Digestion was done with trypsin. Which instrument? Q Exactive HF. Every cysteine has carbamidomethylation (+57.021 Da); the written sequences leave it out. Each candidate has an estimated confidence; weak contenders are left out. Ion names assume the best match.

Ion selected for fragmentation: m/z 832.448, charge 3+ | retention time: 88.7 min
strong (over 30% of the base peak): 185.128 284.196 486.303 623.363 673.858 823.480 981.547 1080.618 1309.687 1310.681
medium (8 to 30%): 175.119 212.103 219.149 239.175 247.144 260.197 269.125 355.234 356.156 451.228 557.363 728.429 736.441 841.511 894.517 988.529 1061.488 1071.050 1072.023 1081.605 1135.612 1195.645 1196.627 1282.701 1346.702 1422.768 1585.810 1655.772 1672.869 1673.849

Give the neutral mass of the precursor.
Using (m/z − 1.00728) × 3, the mass is 2494.322 Da.

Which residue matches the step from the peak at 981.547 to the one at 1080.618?
Between the peaks lies a gap of 99.071, matching valine (V), for which the residue mass is 99.068.

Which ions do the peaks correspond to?
y1 = 175.119; b2 = 185.128; int PN = 212.103; int PNG = 269.125; b3 = 284.196; b4 = 355.234; int PNGS = 356.156; y4 = 486.303; y6 = 736.441; y8 = 894.517; y9 = 981.547; y20++ = 1071.050; y10 = 1080.618; y11 = 1195.645; y12 = 1309.687; y12 iso1 = 1310.681; y13 = 1422.768; b17 = 1672.869

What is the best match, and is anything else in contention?
LAVAPNGSISYINDVSASIHPITR (0.99)

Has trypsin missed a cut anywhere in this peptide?
The peptide contains none.